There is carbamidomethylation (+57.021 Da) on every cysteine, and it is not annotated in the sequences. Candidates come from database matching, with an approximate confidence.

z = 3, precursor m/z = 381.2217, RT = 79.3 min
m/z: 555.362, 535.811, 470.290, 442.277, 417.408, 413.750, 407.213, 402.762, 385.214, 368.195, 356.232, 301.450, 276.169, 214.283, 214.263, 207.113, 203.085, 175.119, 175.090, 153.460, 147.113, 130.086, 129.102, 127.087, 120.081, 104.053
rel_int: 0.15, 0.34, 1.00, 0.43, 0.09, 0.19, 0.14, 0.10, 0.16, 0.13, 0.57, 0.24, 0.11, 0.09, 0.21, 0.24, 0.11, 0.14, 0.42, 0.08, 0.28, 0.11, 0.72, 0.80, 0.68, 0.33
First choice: AMLDRIPLGR, 0.99
Molecular formula: C49H88N16O13S | Precursor mass error: -0.4 ppm | Share of listed intensity explained: 48% | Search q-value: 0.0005 | Neutral mass: 1140.643 Da | Stretches of unproven order: P7-G9
Peak labels: 104.05 = Imm-M, 175.09 = a_2, 175.12 = y_1, 203.09 = b_2, 276.17 = y_7+++, 356.23 = y_6++, 413.75 = y_7++, 442.28 = y_4, 470.29 = y_8++, 535.81 = y_9++, 555.36 = y_5

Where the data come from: Organism of origin: Sus scrofa domesticus. Protein cleavage by trypsin. The measurements used Q Exactive HF as the mass spectrometer and HCD for fragmentation.